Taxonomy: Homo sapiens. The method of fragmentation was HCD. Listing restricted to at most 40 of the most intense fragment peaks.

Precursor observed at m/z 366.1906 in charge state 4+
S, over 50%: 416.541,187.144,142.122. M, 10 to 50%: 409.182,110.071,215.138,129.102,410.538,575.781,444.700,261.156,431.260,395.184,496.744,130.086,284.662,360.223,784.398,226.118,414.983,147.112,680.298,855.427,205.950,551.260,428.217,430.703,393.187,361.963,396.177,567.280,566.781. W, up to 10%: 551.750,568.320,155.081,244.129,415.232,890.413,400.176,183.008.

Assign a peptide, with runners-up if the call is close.
ITPGTHASEHAVNK
Posterior probability: 0.99

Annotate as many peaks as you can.
immonium H	110.07
y1-H2O	129.10
y1-NH3	130.09
y1	147.11
int PG	155.08
a2	187.14
b2	215.14
y2-NH3	244.13
y2	261.16
y5++	284.66
y3	360.22
int PGTH	393.19
y12+++	416.54
y8++	428.22
y4	431.26
y9++	496.74
y11-H2O++	566.78
y11-H2O++ iso1	567.28
y5	568.32
y11++	575.78
y7	784.40
y8	855.43

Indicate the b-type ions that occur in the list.
b2.

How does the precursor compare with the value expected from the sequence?
Error -2.7 ppm vs. calculated m/z 366.1916.

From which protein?
Cytosolic iron-sulfur assembly component 2B (CIAO2B, Q9Y3D0), residues 121 to 134.